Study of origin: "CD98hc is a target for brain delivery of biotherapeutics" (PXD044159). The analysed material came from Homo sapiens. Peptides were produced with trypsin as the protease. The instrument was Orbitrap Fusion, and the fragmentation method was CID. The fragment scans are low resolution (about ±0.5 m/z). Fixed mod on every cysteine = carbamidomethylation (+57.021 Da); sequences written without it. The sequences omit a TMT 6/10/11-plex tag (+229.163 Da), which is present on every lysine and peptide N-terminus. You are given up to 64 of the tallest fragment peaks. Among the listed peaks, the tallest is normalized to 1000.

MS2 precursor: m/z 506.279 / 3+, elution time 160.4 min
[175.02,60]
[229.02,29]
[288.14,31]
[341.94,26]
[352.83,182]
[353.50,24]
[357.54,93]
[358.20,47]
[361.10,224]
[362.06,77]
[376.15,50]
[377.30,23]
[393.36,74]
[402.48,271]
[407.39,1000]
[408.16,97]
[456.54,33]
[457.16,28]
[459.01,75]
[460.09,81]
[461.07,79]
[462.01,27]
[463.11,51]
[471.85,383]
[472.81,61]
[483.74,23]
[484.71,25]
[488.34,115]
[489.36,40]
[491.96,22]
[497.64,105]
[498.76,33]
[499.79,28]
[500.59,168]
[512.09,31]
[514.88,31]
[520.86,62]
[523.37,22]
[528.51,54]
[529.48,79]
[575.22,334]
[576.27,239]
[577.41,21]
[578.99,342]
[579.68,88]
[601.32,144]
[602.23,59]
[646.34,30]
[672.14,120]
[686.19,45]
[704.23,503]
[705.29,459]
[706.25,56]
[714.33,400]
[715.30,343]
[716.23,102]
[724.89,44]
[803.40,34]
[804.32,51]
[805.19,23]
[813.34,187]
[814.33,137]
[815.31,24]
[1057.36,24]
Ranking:
#1 ELELVEDVWR, secure
Modifications: only the fixed ones; Elemental formula: C66[13C]4H110N15[15N]O21; Monoisotopic mass: 1515.8136 Da; Explained intensity: 60%; Bond coverage: 9 of 9; From protein: RILP-like protein 1 (RILPL1, Q5EBL4); Location: 104-113; Organism: Homo sapiens; Precursor neutral mass: 1515.815 Da; Order not shown by the fragments: none
Assigned peaks: y1 175.02; y2 361.10; y3 460.09; y4 575.22; y4++ 288.14; y5 704.23; y5++ 352.83; y6 803.40; y6++ 402.48; y8++ 523.37; y9++ 579.68; b3 601.32; b4 714.33; b4++ 357.54; b5 813.34; b5++ 407.39; b6++ 471.85; b8++ 578.99; b9++ 672.14; y2 iso1 362.06; b3 iso1 602.23